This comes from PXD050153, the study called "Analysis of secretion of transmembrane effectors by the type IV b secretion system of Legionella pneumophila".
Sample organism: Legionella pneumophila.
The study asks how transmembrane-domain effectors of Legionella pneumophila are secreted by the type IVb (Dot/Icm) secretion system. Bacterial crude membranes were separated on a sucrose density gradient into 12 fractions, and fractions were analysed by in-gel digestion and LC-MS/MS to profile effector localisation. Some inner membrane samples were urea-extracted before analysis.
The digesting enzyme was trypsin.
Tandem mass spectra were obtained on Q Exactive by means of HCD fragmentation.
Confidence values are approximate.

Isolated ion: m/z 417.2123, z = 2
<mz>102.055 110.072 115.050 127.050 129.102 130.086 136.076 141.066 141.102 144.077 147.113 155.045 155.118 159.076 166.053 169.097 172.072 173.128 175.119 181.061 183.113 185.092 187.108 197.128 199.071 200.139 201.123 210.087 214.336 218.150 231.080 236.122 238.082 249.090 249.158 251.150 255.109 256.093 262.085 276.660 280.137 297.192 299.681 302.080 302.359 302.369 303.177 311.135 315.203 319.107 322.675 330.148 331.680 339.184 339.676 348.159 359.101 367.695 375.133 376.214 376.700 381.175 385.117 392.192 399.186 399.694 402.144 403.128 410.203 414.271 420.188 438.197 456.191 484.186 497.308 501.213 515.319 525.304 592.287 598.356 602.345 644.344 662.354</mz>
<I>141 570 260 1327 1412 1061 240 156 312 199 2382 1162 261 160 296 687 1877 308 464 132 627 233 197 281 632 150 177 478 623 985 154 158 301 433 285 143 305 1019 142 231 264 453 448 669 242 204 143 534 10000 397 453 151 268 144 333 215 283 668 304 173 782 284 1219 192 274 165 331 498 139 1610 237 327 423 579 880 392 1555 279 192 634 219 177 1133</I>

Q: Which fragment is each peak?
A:
147.11: y1 +K
218.15: y2 +A
315.20: y3 +P
414.27: y4 +V
515.32: y5 +T
662.35: y6 +M(ox)
331.68: y6^2
172.07: b2 +GN
319.11: b3 +M(ox)
129.10: y1-H2O
130.09: y1-NH3
200.14: y2-H2O
201.12: y2-NH3
297.19: y3-H2O
497.31: y5-H2O
249.16: y5-H2O^2
598.36: y6-CH4SO
644.34: y6-H2O
299.68: y6-CH4SO^2
322.68: y6-H2O^2
155.05: b2-NH3
255.11: b3-CH4SO
302.08: b3-NH3
402.14: b4-H2O
403.13: b4-NH3
501.21: b5-H2O
144.08: a2
141.10: internal PA-CO
169.10: internal PA
197.13: internal VP
231.08: internal M(ox)T-H2O
249.09: internal M(ox)T
262.09: internal NM(ox)
330.15: internal M(ox)TV-H2O
348.16: internal M(ox)TV

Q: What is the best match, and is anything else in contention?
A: {"GNM(ox)TVPAK": 0.99}